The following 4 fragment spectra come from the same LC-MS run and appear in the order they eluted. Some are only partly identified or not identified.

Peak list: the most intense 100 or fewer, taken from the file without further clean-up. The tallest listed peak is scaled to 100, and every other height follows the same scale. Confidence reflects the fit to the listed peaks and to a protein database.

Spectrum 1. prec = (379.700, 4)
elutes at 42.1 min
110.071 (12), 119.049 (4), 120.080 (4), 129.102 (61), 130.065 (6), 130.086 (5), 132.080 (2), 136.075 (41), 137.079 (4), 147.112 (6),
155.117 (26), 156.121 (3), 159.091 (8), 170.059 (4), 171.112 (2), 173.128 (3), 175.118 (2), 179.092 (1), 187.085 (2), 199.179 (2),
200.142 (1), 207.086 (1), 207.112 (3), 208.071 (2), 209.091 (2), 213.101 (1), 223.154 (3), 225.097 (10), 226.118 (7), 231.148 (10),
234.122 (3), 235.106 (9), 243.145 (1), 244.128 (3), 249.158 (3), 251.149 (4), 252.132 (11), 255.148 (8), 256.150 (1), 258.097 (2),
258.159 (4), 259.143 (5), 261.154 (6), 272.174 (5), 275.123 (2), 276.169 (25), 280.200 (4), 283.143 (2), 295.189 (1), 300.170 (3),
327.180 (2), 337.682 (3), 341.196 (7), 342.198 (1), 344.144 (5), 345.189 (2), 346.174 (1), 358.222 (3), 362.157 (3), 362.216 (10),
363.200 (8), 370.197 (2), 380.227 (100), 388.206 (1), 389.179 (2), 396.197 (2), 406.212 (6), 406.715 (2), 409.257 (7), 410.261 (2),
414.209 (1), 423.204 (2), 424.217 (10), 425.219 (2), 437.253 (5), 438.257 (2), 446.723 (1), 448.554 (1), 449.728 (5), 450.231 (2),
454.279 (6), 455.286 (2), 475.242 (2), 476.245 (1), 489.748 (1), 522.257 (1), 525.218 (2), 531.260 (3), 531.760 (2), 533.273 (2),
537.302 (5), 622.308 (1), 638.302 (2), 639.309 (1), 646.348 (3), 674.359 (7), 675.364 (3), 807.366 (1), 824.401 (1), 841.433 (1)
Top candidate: (ac)-LWIYSHHIYNK
P(correct): 0.90
Not ruled out: none
Source protein: RWD domain-containing protein 2B (RWDD2B, P57060)
Fragment annotation:
* 110.071 = Imm-H
* 129.102 = y1-H2O
* 130.086 = y1-NH3
* 136.075 = Imm-Y
* 137.079 = Imm-Y isotope
* 147.112 = y1
* 159.091 = Imm-W
* 243.145 = y2-H2O
* 244.128 = y2-NH3
* 261.154 = y2
* 337.682 = y5^2
* 344.144 = internal SHH-H2O
* 362.157 = internal SHH
* 388.206 = internal HHI
* 406.212 = y6^2
* 406.715 = y6^2 isotope
* 414.209 = internal HIY
* 424.217 = y3
* 425.219 = y3 isotope
* 437.253 = b3-H2O
* 438.257 = b3-H2O isotope
* 449.728 = y7^2
* 450.231 = y7^2 isotope
* 475.242 = internal SHHI
* 476.245 = internal SHHI isotope
* 522.257 = y8-H2O^2
* 525.218 = internal YSHH
* 531.260 = y8^2
* 531.760 = y8^2 isotope
* 537.302 = y4
* 674.359 = y5
* 675.364 = y5 isotope
* 824.401 = b6-H2O

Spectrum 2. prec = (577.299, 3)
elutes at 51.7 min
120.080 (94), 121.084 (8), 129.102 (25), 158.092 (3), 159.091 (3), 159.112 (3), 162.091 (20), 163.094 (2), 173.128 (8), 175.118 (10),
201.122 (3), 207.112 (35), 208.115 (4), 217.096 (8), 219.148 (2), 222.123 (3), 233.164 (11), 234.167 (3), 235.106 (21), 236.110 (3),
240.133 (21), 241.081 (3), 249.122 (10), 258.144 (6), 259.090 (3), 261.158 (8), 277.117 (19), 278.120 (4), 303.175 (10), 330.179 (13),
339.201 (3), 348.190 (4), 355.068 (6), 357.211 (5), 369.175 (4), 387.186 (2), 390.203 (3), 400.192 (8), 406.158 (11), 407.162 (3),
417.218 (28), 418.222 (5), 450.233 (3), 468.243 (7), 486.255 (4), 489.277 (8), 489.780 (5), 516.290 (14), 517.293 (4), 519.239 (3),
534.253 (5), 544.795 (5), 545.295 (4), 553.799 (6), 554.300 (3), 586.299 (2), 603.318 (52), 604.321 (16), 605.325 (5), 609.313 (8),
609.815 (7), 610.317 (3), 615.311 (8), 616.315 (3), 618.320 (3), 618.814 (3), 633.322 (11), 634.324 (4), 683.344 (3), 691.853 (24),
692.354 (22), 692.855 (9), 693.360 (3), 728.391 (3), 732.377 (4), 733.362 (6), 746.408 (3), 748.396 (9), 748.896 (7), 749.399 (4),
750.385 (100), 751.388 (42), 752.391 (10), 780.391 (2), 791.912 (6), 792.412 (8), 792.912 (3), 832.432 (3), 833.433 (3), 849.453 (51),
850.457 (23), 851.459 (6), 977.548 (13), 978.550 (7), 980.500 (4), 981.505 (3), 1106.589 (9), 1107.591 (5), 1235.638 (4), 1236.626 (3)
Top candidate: FSIFEEKVFSVNGAR
P(correct): 0.99
Not ruled out: none
Source protein: RWD domain-containing protein 2B (RWDD2B, P57060)
Fragment annotation:
* 120.080 = Imm-F
* 121.084 = Imm-F isotope
* 158.092 = y1-NH3
* 173.128 = internal SI-CO
* 175.118 = y1
* 201.122 = internal SI
* 207.112 = a2
* 208.115 = a2 isotope
* 217.096 = b2-H2O
* 233.164 = internal IF-CO
* 234.167 = internal IF-CO isotope
* 235.106 = b2
* 236.110 = b2 isotope
* 240.133 = internal EK-H2O
* 241.081 = internal EE-H2O
* 249.122 = internal FE-CO
* 258.144 = internal EK
* 259.090 = internal EE
* 261.158 = internal IF
* 277.117 = internal FE
* 278.120 = internal FE isotope
* 303.175 = y3
* 330.179 = b3-H2O
* 339.201 = internal EKV-H2O
* 348.190 = b3
* 357.211 = internal EKV
* 369.175 = internal EEK-H2O
* 387.186 = internal EEK
* 390.203 = internal IFE
* 400.192 = y4-NH3
* 406.158 = internal FEE
* 407.162 = internal FEE isotope
* 417.218 = y4
* 418.222 = y4 isotope
* 486.255 = internal EEKV
* 489.277 = y9^2
* 489.780 = y9^2 isotope
* 516.290 = y5
* 517.293 = y5 isotope
* 519.239 = internal IFEE
* 534.253 = internal FEEK
* 544.795 = y10-H2O^2
* 545.295 = y10-H2O^2 isotope
* 553.799 = y10^2
* 554.300 = y10^2 isotope
* 603.318 = y6
* 604.321 = y6 isotope
* 605.325 = y6 2nd isotope
* 609.313 = y11-H2O^2
* 609.815 = y11-H2O^2 isotope
* 610.317 = y11-H2O^2 2nd isotope
* 618.320 = y11^2
* 683.344 = y12-NH3^2
* 691.853 = y12^2
* 692.354 = y12^2 isotope
* 692.855 = y12^2 2nd isotope
* 693.360 = y12^2 3rd isotope
* 732.377 = y7-H2O
* 733.362 = y7-NH3
* 748.396 = y13^2
* 748.896 = y13^2 isotope
* 749.399 = y13^2 2nd isotope
* 750.385 = y7
* 751.388 = y7 isotope
* 752.391 = y7 2nd isotope
* 791.912 = y14^2
* 792.412 = y14^2 isotope
* 792.912 = y14^2 2nd isotope
* 832.432 = y8-NH3
* 849.453 = y8
* 850.457 = y8 isotope
* 851.459 = y8 2nd isotope
* 977.548 = y9
* 978.550 = y9 isotope
* 980.500 = b8
* 981.505 = b8 isotope
* 1106.589 = y10
* 1107.591 = y10 isotope
* 1235.638 = y11

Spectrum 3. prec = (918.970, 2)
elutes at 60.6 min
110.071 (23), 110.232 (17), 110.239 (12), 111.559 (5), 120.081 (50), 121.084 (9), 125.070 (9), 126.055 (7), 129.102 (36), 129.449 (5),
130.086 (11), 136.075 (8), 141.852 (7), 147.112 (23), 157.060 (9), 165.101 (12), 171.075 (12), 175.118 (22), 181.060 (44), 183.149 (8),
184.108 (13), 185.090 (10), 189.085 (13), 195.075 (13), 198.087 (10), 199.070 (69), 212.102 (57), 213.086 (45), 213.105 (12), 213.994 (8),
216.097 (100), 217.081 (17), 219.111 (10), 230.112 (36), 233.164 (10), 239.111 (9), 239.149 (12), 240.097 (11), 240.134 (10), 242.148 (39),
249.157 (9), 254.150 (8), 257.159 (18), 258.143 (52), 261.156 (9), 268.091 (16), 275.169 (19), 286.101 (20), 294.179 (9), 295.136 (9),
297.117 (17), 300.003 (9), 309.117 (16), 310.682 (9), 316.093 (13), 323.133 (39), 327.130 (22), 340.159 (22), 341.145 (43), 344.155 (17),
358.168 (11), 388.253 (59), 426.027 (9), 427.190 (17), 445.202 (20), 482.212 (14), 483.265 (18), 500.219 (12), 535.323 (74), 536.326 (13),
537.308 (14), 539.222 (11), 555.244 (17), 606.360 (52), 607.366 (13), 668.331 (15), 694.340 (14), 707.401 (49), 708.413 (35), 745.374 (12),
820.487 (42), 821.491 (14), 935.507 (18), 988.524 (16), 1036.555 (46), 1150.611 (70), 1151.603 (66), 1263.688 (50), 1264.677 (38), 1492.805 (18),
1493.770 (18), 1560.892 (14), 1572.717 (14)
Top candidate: SQQTQLNTDLTAFLQK picked at isotope +1
P(correct): 0.90
Not ruled out: none
Source protein: RWD domain-containing protein 2B (RWDD2B, P57060)
Fragment annotation:
* 120.081 = Imm-F
* 121.084 = Imm-F isotope
* 129.102 = y1-H2O
* 130.086 = y1-NH3
* 147.112 = y1
* 189.085 = internal TD-CO
* 198.087 = b2-H2O
* 199.070 = b2-NH3
* 212.102 = internal QT-H2O
* 213.105 = internal QT-H2O isotope
* 216.097 = b2
* 217.081 = internal TD
* 219.111 = internal AF
* 230.112 = internal QT
* 233.164 = internal FL-CO
* 242.148 = internal QL
* 257.159 = y2-H2O
* 258.143 = y2-NH3
* 261.156 = internal FL
* 275.169 = y2
* 327.130 = b3-NH3
* 340.159 = internal QQT-H2O
* 344.155 = b3
* 358.168 = internal QQT
* 388.253 = y3
* 427.190 = b4-H2O
* 445.202 = b4
* 535.323 = y4
* 536.326 = y4 isotope
* 555.244 = b5-H2O
* 606.360 = y5
* 607.366 = y5 isotope
* 668.331 = b6-H2O
* 707.401 = y6
* 820.487 = y7
* 821.491 = y7 isotope
* 935.507 = y8
* 1036.555 = y9
* 1150.611 = y10
* 1263.688 = y11
* 1492.805 = y13

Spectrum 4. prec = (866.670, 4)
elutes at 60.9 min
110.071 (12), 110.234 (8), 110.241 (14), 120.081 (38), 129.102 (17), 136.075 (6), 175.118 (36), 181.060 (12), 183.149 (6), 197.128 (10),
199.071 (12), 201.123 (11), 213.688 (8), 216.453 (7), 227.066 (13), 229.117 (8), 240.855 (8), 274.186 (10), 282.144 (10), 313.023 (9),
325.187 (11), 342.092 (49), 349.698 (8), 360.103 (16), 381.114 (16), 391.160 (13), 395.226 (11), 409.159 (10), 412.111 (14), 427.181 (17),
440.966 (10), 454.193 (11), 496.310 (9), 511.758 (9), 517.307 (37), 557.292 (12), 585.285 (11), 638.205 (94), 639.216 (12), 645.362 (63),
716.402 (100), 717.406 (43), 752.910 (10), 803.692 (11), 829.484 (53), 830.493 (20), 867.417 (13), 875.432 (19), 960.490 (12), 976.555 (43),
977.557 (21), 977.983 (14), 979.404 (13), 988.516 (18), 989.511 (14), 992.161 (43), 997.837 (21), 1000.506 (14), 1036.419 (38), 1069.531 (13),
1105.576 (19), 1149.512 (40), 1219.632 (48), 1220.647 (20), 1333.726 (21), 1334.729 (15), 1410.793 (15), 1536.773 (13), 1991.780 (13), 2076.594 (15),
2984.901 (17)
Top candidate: EDDLNSFNATDLKDLSSHQLNEFLAQTLQR picked at isotope +1
P(correct): 0.70
Not ruled out: EDDLN(deam)SFNATDLKDLSSHQLNEFLAQTLQR (0.10); EDDLNSFN(deam)ATDLKDLSSHQLNEFLAQTLQR (0.10)
Source protein: Leukotriene A-4 hydrolase (LTA4H, P09960)
Fragment annotation (top candidate):
* 110.071 = Imm-H
* 120.081 = Imm-F
* 175.118 = y1
* 201.123 = internal LS
* 227.066 = b2-H2O
* 229.117 = internal DL
* 342.092 = b3-H2O
* 349.698 = y6-H2O^2
* 360.103 = b3
* 391.160 = internal NEF
* 517.307 = y4
* 645.362 = y5
* 716.402 = y6
* 717.406 = y6 isotope
* 829.484 = y7
* 830.493 = y7 isotope
* 976.555 = y8
* 977.557 = y8 isotope
* 1000.506 = y17^2
* 1219.632 = y10

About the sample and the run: Source organism: Homo sapiens. Protease: trypsin. Acquired with HCD fragmentation.